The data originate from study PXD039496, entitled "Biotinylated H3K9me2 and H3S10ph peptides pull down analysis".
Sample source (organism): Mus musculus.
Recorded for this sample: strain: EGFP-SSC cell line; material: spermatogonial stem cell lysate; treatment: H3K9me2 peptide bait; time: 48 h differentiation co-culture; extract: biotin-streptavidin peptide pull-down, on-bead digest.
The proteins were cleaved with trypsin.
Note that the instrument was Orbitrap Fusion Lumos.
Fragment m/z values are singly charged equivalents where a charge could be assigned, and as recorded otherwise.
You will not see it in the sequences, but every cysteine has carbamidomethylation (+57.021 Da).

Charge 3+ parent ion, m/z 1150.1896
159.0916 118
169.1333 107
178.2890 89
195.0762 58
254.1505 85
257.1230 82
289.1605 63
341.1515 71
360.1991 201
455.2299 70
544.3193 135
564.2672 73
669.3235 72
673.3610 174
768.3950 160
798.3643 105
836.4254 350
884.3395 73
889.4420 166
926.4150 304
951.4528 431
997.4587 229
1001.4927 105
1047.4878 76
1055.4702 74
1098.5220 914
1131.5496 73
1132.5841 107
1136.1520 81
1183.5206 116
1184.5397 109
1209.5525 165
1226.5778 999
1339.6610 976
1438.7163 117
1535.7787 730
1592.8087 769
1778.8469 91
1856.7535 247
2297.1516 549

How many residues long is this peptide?
It has 31 residues.

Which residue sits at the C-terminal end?
That is arginine (R).

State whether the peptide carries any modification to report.
No modification to report.

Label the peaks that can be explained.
{"y2": 289.1605, "y3": 360.1991, "y5": 544.3193, "y6": 673.3610, "y7": 836.4254, "y8": 951.4528, "y9": 1098.5220, "y10": 1226.5778, "y11": 1339.6610, "y12": 1438.7163, "y13": 1535.7787, "y13++": 768.3950, "y14": 1592.8087, "y16++": 889.4420, "b7": 669.3235, "b8": 798.3643, "b9": 926.4150, "b10": 997.4587, "b11": 1183.5206, "b17": 1856.7535, "y10-NH3": 1209.5525, "int. GPV": 254.1505, "immonium W": 159.0916}

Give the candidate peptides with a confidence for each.
AGPEADKEQAWDDEENAGPVLQFDYEALANR, confident, 99%